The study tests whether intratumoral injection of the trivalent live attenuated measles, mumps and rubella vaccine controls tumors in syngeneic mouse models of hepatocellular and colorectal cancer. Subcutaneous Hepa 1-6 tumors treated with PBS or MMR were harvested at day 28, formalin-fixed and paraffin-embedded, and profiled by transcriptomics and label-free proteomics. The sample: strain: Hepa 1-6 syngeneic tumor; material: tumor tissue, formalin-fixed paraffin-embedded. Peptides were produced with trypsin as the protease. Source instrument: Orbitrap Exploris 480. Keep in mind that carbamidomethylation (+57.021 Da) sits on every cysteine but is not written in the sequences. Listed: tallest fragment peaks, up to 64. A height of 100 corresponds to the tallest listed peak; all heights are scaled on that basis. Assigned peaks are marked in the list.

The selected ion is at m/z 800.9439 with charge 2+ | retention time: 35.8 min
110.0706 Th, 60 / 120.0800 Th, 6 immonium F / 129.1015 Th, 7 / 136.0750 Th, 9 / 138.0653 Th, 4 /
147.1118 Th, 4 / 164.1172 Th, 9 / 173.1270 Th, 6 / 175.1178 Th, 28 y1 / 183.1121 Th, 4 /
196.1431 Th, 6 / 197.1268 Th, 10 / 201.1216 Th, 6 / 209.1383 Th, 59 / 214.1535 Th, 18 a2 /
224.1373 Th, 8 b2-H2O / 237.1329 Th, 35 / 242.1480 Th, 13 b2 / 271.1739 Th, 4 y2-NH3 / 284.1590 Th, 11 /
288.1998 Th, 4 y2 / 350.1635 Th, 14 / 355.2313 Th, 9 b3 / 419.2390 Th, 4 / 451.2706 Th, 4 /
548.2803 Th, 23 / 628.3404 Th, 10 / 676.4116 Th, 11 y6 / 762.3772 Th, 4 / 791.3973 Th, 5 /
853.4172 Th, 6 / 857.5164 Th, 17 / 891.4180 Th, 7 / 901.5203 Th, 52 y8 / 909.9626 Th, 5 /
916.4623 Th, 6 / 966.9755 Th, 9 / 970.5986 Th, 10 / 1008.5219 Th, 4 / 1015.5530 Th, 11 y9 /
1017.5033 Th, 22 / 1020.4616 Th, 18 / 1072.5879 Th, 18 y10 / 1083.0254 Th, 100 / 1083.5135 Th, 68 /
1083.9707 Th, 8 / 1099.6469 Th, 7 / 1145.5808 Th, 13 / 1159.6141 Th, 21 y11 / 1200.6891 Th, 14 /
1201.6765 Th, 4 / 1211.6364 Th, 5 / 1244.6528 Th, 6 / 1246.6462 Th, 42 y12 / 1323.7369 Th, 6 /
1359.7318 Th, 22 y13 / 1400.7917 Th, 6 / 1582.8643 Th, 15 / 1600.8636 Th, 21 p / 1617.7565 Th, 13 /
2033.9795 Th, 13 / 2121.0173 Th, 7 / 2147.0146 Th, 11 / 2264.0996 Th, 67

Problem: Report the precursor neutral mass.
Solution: It comes to 1599.873 Da, via (m/z − 1.00728) × 2.

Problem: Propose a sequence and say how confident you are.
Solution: QLLSSGNPQGAFLIR
Confidence: 99%